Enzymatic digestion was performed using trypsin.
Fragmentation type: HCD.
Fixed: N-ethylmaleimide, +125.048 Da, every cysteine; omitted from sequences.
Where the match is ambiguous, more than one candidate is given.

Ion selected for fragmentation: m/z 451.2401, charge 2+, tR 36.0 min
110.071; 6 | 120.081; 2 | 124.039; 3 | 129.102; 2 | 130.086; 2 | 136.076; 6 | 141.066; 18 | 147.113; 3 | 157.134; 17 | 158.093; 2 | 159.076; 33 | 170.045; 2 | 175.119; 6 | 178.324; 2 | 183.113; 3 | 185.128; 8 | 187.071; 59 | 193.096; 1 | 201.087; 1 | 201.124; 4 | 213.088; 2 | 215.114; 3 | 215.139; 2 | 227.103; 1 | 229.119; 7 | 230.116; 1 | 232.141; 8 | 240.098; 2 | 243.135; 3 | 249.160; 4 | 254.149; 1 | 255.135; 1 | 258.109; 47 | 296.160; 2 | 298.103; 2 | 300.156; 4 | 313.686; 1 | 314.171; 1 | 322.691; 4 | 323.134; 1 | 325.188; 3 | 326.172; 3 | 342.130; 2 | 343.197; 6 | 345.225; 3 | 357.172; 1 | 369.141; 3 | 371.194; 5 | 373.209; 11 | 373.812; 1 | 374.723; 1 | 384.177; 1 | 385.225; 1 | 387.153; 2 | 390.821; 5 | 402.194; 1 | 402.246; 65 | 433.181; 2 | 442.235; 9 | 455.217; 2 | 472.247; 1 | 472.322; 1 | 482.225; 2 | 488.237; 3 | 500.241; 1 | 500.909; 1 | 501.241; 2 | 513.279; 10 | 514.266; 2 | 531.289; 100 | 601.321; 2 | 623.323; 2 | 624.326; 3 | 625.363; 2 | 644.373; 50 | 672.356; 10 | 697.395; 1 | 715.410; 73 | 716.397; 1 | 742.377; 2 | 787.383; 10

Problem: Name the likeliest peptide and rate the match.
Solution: GEALEGLGR (confidence 99%)

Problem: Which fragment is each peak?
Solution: 175.119 (y1+), 232.141 (y2+), 345.225 (y3+), 402.246 (y4+), 531.289 (y5+), 644.373 (y6+), 322.691 (y6++), 715.410 (y7+), 187.071 (b2+), 258.109 (b3+), 371.194 (b4+), 500.241 (b5+), 158.093 (y1-NH3+), 215.114 (y2-NH3+), 513.279 (y5-H2O+), 514.266 (y5-NH3+), 313.686 (y6-H2O++), 697.395 (y7-H2O+), 240.098 (b3-H2O+), 482.225 (b5-H2O+), 159.076 (a2+), 230.116 (a3+), 343.197 (a4+), 442.235 (prec-H2O++), 157.134 (internal-AL-CO), 185.128 (internal-AL), 201.087 (internal-EA), 215.139 (internal-LE-CO), 243.135 (internal-LE), 296.160 (internal-EAL-H2O), 300.156 (internal-LEG), 314.171 (internal-EAL)

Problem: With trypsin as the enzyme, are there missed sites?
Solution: Count: 0.